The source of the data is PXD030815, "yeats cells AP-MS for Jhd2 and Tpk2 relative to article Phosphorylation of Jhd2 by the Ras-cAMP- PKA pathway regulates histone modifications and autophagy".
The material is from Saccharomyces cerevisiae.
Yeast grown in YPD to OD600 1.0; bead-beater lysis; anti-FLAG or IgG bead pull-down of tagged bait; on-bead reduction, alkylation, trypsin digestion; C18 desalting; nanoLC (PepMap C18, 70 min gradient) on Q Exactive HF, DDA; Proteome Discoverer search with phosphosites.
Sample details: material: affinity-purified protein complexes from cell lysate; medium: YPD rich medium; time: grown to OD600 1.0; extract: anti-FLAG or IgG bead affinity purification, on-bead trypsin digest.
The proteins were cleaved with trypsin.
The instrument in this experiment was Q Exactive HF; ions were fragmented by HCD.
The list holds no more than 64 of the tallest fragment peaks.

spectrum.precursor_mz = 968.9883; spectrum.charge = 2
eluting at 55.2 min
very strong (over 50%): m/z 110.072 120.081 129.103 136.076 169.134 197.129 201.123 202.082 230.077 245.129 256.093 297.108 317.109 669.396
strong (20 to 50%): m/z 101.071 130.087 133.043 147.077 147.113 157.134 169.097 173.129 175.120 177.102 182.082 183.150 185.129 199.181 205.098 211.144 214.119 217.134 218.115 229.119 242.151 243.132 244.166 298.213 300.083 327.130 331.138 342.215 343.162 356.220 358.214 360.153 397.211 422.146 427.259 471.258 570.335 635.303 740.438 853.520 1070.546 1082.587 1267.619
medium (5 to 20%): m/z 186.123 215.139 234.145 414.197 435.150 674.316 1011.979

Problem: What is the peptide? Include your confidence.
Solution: KNVEVVALNDPFISNDY, probability 0.99

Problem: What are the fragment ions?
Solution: Imm-F (120.081), Imm-Y (136.076), internal SND (317.109), y2 (297.108), b6 (669.396), b5 (570.335), b10 (1082.587), internal NDP (327.130), internal PFI (358.214), internal NVE (343.162), b3 (342.215), b7 (740.438), b8^2 (427.259), y1 (182.082), b8 (853.520), b4 (471.258), internal ALND (414.197), internal PFISND (674.316)

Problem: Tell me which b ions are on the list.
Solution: b3, b4, b5, b6, b7, b8 and b10.